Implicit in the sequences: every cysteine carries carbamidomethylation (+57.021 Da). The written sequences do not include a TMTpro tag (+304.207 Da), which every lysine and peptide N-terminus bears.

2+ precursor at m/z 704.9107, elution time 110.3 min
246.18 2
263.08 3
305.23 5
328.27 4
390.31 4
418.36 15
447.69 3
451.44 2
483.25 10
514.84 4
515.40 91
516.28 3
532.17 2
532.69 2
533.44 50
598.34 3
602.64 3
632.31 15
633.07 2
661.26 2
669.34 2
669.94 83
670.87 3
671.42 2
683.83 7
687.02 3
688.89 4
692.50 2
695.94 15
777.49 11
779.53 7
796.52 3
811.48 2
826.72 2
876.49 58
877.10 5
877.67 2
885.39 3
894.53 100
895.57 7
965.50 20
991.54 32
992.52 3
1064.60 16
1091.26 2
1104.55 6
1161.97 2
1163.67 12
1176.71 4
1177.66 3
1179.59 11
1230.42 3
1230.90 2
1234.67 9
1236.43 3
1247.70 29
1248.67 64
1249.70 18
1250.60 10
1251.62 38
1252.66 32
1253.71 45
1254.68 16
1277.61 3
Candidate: LDVFDAVVAR
How sure: firm, 99%
PTMs: only the fixed ones; Chemical formula: C58[13C]7H106N14[15N]2O18; Mass error: +1.6 ppm; Cleavages seen: 9 of 9; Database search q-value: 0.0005; Species: Mus musculus; Neutral mass: 1407.807 Da
Fragment ions:
  894.53 b5
  515.40 y5
  876.49 y8
  533.44 b2
  991.54 y9
  965.50 b6
  1064.60 b7
  632.31 b3
  695.94 precursor-H2O++
  418.36 b1
  1163.67 b8
  777.49 y7
  1234.67 b9
  895.57 b5 13C
  779.53 b4
  390.31 a1
  328.27 y3-NH3
  992.52 y9 13C
  246.18 y2

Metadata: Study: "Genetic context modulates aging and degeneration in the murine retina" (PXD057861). Sample: Mus musculus. Sample details: material: retina; mixed conditions: nine mouse strains at 4, 12 and 18 months, both sexes, plus pooled carrier channel. Digested with trypsin. Acquired on Orbitrap Eclipse with CID. Fragment m/z values are accurate only to about 0.5.